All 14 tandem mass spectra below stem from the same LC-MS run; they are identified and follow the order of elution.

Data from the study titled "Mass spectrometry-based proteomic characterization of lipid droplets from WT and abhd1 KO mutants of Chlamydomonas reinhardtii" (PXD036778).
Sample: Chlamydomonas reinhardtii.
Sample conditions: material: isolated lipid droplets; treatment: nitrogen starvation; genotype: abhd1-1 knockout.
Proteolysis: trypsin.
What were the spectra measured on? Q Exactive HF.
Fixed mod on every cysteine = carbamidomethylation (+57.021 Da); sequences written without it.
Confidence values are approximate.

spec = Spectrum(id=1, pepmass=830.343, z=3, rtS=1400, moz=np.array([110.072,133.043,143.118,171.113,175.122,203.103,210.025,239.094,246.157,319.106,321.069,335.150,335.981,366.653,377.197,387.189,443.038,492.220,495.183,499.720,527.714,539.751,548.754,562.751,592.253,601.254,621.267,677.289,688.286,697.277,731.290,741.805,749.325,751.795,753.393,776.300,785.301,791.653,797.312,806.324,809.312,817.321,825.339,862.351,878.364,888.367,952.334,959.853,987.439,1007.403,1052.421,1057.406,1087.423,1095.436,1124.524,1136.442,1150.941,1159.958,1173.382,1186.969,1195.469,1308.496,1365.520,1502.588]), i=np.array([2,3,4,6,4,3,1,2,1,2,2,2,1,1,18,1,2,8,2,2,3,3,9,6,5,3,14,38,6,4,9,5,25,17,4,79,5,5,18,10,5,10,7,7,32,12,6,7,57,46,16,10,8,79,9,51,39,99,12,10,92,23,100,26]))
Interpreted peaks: 175.122 y1 | 246.157 y2 | 377.197 y3 | 492.220 y4 | 621.267 y5 | 749.325 y6 | 878.364 y7 | 1007.403 y8 | 1136.442 y9 | 1308.496 y11 | 1365.520 y12 | 1502.588 y13 | 751.795 y13^2+ | 809.312 y14^2+ | 1095.436 y19^2+ | 1159.958 y20^2+ | 1195.469 y21^2+ | 171.113 b2 | 387.189 b4 | 987.439 b9 | 562.751 b10^2+ | 677.289 b13^2+ | 741.805 b14^2+ | 806.324 b15^2+ | 366.653 y6-NH3^2+ | 1150.941 y20-H2O^2+ | 1186.969 y21-NH3^2+ | 797.312 b15-H2O^2+ | 862.351 b16-NH3^2+ | 143.118 a2 | 110.072 imm H
Candidates:
1) VAESAEREDHGGDEEEQEDMAR (99%)

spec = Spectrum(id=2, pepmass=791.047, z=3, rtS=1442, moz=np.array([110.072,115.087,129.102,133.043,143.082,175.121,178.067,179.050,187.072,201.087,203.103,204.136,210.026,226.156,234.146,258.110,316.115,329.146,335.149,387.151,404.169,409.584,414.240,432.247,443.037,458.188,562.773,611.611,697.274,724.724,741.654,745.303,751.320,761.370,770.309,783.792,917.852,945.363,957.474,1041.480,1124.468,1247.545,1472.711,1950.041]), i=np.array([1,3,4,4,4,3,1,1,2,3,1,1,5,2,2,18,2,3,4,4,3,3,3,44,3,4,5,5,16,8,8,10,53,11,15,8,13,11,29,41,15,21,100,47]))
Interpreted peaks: 234.146 y2 | 432.247 y4 | 761.370 y7 | 1472.711 y13 | 957.474 y18^2+ | 143.082 b2 | 258.110 b3 | 329.146 b4 | 458.188 b5 | 129.102 y1-H2O | 414.240 y4-H2O | 697.274 b8-NH3 | 115.087 a2 | 187.072 internal-AD | 201.087 internal-AE | 226.156 internal-KP | 316.115 internal-DAE | 387.151 internal-ADAE
Candidates:
1) AADAEANAGKPKEEEVEAEPTSK (90%)

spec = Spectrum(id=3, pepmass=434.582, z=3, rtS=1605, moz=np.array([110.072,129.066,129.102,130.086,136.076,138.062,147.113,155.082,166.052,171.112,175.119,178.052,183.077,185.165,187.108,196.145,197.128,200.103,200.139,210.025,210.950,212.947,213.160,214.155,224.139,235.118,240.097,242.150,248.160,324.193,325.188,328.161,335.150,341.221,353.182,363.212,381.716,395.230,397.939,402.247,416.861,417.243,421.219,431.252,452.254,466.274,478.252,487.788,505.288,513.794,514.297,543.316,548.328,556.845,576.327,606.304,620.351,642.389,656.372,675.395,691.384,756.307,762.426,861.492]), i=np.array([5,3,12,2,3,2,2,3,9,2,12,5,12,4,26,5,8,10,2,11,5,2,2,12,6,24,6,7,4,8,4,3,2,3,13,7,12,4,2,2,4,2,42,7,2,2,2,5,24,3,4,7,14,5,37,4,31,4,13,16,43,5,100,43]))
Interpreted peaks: 187.108 y2 | 421.219 y4 | 620.351 y6 | 691.384 y7 | 762.426 y8 | 381.716 y8^2+ | 861.492 y9 | 431.252 y9^2+ | 487.788 y10^2+ | 200.103 b2 | 328.161 b3 | 543.316 y11-NH3^2+ | 183.077 b2-NH3 | 171.112 internal-VA | 185.165 internal-LV-CO | 200.139 internal-AK | 213.160 internal-LV | 214.155 internal-QL-CO | 235.118 internal-PH | 242.150 internal-QL | 341.221 internal-QLV | 363.212 internal-KPH | 110.072 imm H
Candidates:
1) AQQLVAAAKPHPA (99%)

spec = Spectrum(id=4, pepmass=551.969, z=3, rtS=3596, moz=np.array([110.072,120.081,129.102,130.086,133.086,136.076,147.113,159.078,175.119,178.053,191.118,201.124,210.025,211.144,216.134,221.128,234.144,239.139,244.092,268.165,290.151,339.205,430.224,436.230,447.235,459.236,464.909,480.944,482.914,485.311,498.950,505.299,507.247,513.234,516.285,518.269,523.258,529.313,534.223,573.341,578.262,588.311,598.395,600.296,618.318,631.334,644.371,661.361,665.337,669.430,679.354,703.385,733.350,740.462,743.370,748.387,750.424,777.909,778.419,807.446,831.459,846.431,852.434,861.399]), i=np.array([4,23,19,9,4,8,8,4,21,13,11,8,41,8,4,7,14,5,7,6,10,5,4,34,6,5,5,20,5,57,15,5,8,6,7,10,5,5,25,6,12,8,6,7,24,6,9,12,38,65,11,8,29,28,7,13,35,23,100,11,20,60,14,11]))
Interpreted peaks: 147.113 y1 | 234.144 y2 | 505.299 y5 | 748.387 y7 | 777.909 y13^2+ | 518.269 b4 | 665.337 b5 | 778.419 b6 | 129.102 y1-H2O | 130.086 y1-NH3 | 216.134 y2-H2O | 430.224 y8-NH3^2+ | 750.424 a6 | 120.081 imm F
Candidates:
1) VFDRFIKDQASISK (99%)

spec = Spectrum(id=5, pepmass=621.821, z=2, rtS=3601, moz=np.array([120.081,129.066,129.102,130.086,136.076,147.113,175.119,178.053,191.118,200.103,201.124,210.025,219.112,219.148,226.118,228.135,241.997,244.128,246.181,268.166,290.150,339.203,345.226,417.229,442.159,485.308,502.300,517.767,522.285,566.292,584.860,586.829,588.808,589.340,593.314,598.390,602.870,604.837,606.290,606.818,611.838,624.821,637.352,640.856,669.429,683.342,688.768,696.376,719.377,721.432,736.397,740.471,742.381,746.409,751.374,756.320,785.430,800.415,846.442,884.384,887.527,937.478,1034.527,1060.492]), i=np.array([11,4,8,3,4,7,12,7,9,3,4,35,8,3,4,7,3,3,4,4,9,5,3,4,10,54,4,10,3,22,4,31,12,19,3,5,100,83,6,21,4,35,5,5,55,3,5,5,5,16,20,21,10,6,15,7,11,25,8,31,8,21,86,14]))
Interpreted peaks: 147.113 y1 | 246.181 y2 | 637.352 y5 | 800.415 y6 | 593.314 y10^2+ | 129.066 b2 | 200.103 b3 | 606.290 b6 | 884.384 b8 | 129.102 y1-H2O | 130.086 y1-NH3 | 136.076 imm Y
Candidates:
1) GAADKYYDLVK (90%)

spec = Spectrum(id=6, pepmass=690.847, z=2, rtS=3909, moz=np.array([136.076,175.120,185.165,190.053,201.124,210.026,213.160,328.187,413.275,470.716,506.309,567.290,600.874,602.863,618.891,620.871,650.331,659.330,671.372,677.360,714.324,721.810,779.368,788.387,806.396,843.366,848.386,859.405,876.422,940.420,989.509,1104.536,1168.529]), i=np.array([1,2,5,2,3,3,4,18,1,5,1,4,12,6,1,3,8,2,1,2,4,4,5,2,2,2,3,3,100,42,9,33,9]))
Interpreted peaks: 175.120 y1 | 567.290 y5 | 714.324 y6 | 843.366 y7 | 940.420 y8 | 470.716 y8^2+ | 1168.529 y10 | 213.160 b2 | 328.187 b3 | 650.331 y6-CH4SO | 779.368 y7-CH4SO | 876.422 y8-CH4SO | 989.509 y9-CH4SO | 1104.536 y10-CH4SO | 185.165 a2 | 136.076 imm Y
Candidates:
1) LVDIPEM[+15.9949]GYTAR (99%)

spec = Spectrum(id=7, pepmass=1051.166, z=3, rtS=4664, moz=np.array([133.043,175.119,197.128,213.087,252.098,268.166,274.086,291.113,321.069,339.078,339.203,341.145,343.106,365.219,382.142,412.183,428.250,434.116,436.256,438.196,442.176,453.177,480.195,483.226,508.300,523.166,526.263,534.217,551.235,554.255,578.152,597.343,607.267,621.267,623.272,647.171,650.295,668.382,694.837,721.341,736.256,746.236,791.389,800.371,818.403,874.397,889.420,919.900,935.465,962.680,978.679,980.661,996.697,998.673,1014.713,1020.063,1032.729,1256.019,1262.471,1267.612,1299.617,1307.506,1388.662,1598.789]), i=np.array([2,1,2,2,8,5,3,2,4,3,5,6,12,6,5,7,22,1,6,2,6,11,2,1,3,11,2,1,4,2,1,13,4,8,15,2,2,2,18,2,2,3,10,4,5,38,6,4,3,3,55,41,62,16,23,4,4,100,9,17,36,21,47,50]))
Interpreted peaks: 175.119 y1 | 607.267 y5 | 791.389 y7 | 1388.662 y12 | 694.837 y12^2+ | 1598.789 y14 | 935.465 y17^2+ | 1299.617 y24^2+ | 483.226 b5 | 554.255 b6 | 1267.612 y24-CH4SO^2+ | 526.263 a6 | 339.203 internal-LPQ | 341.145 internal-PDQ | 412.183 internal-APDQ | 428.250 internal-KDAI | 436.256 internal-PLPQ
Candidates:
1) AAPDQAPDAAM[+15.9949]QVAAEPLPQEKDAISETDR (90%)

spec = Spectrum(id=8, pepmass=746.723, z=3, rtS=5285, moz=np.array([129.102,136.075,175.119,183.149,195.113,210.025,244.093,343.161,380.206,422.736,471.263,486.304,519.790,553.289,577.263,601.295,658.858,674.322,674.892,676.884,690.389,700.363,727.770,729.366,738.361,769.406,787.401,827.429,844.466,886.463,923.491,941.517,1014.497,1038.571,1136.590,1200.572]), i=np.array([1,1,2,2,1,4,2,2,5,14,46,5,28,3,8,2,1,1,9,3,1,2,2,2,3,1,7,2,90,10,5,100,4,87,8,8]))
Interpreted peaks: 175.119 y1 | 486.304 y4 | 690.389 y6 | 844.466 y8 | 422.736 y8^2+ | 941.517 y9 | 471.263 y9^2+ | 1038.571 y10 | 519.790 y10^2+ | 577.263 b5 | 674.322 b6 | 787.401 b7 | 886.463 b8 | 827.429 y8-NH3 | 1136.590 b11-CH4SO | 195.113 internal-PP | 244.093 internal-QD | 343.161 internal-VQD
Candidates:
1) SVKDM[+15.9949]PIVQDAPPPGGFPTIR (99%)

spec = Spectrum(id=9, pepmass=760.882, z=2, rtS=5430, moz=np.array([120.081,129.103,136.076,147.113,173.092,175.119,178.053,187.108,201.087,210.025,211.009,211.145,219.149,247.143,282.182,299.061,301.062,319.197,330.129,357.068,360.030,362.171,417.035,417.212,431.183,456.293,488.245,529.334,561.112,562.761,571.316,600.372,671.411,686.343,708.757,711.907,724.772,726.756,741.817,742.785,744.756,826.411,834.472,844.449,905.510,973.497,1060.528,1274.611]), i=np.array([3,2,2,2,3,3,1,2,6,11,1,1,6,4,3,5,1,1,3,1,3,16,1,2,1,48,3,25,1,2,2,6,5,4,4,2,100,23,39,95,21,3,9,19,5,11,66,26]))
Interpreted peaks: 175.119 y1 | 456.293 y4 | 571.316 y5 | 844.449 y8 | 973.497 y9 | 1060.528 y10 | 1274.611 y12 | 247.143 b2 | 362.171 b3 | 219.149 a2 | 282.182 internal-PLA | 120.081 imm F
Candidates:
1) FVDVSESSVDPLAR (99%)

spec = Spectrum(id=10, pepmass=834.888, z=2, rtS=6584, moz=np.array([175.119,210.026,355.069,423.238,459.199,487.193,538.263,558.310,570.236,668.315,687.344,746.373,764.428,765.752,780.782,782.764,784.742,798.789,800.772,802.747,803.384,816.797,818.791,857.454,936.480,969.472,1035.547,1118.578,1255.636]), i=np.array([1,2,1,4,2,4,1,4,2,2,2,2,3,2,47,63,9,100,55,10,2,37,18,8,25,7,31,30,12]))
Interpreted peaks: 175.119 y1 | 423.238 y3 | 538.263 y4 | 764.428 y6 | 936.480 y8 | 1035.547 y9 | 487.193 b4 | 1118.578 y10-CH4SO | 459.199 a4
Candidates:
1) SFDHM[+15.9949]VGDLIDFTR (90%)

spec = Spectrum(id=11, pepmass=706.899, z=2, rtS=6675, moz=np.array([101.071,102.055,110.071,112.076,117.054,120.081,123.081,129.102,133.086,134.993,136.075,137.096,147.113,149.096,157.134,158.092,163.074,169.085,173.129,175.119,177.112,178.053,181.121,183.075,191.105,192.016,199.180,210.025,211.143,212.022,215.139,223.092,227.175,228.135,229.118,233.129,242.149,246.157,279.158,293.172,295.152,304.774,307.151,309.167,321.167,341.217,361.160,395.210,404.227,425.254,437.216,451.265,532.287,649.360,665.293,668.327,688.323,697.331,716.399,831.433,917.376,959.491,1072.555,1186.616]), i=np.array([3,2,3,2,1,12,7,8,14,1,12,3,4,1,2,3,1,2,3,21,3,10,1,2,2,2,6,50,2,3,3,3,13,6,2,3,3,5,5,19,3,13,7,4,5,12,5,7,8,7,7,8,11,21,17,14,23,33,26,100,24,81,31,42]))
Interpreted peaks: 175.119 y1 | 246.157 y2 | 404.227 y4 | 532.287 y5 | 716.399 y7 | 831.433 y8 | 959.491 y9 | 1186.616 y11 | 227.175 b2 | 341.217 b3 | 158.092 y1-NH3 | 199.180 a2 | 228.135 internal-LN | 242.149 internal-LQ | 101.071 imm Q
Candidates:
1) ILNLQDALQSAAR (99%)

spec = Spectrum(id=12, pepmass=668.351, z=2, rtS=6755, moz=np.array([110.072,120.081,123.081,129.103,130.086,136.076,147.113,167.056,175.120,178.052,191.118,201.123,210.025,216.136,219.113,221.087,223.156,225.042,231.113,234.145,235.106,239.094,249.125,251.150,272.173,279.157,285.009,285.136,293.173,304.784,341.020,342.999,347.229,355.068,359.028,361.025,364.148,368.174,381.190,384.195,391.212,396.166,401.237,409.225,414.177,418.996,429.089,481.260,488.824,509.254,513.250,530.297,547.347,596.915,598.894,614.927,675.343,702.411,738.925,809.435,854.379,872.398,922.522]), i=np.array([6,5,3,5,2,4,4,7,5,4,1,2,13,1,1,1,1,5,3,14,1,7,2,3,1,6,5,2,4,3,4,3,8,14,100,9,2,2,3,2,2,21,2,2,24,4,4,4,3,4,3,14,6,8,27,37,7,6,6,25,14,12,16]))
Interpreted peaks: 147.113 y1 | 234.145 y2 | 347.229 y3 | 547.347 y5 | 809.435 y7 | 922.522 y8 | 530.297 y9^2+ | 414.177 b3 | 129.103 y1-H2O | 130.086 y1-NH3 | 216.136 y2-H2O | 396.166 b3-H2O | 509.254 b4-H2O | 872.398 b7-H2O | 249.125 a2 | 364.148 internal-FDT | 401.237 internal-TVLS | 513.250 internal-HLFD | 110.072 imm H | 120.081 imm F
Candidates:
1) EFHLFDTVLSK (99%)

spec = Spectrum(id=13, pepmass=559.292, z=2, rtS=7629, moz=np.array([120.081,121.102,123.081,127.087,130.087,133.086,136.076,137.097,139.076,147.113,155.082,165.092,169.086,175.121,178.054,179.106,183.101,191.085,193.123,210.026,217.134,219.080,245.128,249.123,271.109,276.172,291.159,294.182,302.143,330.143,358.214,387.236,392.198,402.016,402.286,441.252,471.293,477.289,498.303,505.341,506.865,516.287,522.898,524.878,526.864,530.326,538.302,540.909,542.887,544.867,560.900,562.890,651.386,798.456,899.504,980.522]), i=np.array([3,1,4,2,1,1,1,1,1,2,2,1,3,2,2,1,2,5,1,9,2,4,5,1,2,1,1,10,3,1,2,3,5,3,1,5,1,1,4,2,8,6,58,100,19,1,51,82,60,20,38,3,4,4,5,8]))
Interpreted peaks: 147.113 y1 | 294.182 y2 | 441.252 y3 | 538.302 y4 | 651.386 y5 | 798.456 y6 | 899.504 y7 | 219.080 b2 | 130.087 y1-NH3 | 276.172 y2-H2O | 155.082 b2-CH4SO | 191.085 a2 | 120.081 imm F
Candidates:
1) M[+15.9949]ATFLPFFK (99%)

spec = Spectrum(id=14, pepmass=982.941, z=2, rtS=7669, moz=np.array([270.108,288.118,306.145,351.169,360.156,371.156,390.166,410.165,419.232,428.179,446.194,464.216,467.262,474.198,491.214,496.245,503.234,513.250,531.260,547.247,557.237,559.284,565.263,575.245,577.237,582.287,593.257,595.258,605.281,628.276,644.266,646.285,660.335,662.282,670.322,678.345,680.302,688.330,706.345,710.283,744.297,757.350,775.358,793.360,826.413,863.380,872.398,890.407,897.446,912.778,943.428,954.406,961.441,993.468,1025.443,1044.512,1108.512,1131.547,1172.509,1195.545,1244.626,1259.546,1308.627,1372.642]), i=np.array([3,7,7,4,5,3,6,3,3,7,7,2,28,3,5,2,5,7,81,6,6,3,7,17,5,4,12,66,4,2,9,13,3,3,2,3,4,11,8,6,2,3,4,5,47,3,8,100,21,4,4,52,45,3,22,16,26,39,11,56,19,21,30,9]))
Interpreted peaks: 351.169 y3 | 595.258 y5 | 710.283 y6 | 954.406 y8 | 1025.443 y9 | 1172.509 y10 | 1259.546 y11 | 1372.642 y12 | 288.118 b3 | 446.194 b5 | 593.257 b6 | 706.345 b7 | 531.260 y5-CH4SO | 646.285 y6-CH4SO | 793.360 y7-CH4SO | 890.407 y8-CH4SO | 961.441 y9-CH4SO | 1108.512 y10-CH4SO | 1195.545 y11-CH4SO | 1308.627 y12-CH4SO | 270.108 b3-H2O | 371.156 b4-H2O | 428.179 b5-H2O | 575.245 b6-H2O | 688.330 b7-H2O | 775.358 b8-H2O | 993.468 b10-H2O | 565.263 a6 | 678.345 a7 | 306.145 internal-TGF | 360.156 internal-PFD | 419.232 internal-TGFL
Candidates:
1) TGETGFLSFAPFDPM[+15.9949]GM[+15.9949]K (99%)